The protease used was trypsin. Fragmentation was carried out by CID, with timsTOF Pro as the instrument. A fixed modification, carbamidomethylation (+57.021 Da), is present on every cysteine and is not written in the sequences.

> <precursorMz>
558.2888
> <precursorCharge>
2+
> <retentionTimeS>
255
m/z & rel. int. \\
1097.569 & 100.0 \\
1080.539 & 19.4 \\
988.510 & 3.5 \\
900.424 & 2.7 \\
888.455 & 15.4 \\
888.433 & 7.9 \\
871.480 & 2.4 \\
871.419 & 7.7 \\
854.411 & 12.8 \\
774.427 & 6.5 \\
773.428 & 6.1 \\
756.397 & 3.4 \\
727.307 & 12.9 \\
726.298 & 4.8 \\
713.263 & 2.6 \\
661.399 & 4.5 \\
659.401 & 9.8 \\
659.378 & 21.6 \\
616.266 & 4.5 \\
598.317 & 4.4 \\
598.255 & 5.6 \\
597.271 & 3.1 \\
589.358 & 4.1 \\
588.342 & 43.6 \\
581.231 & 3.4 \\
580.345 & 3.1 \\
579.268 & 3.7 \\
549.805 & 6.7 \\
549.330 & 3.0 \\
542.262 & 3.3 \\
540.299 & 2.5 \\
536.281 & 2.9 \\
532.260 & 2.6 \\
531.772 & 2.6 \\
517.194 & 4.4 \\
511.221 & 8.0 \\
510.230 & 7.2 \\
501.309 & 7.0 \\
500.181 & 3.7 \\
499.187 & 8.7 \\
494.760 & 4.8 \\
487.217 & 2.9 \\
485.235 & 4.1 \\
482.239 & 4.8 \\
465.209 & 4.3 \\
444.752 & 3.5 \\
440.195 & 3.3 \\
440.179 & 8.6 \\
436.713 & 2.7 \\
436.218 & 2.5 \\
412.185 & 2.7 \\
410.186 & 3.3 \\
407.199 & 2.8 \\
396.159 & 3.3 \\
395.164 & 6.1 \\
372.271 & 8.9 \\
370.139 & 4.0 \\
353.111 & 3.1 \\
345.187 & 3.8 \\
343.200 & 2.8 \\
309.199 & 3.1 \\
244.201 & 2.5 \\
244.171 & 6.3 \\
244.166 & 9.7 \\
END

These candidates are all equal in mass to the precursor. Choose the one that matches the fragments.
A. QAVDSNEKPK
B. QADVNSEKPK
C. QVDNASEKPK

Pick C, QVDNASEKPK. Matched b and y fragment ions: 4 for A, 5 for B and 8 for C.

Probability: 99%
Peak annotations: y2 244.166, y8-NH3²⁺ 436.218, b8²⁺ 436.713, b4-NH3 440.179, b9²⁺ 485.235, y4 501.309, b5-H2O 510.230, b5-NH3 511.221, y5 588.342, b6-H2O 597.271, b6-NH3 598.255, y6 659.378, b7-H2O 726.298, b7-NH3 727.307, y7-NH3 756.397, y7 773.428, b8-H2O 854.411, y8-NH3 871.419, y8 888.433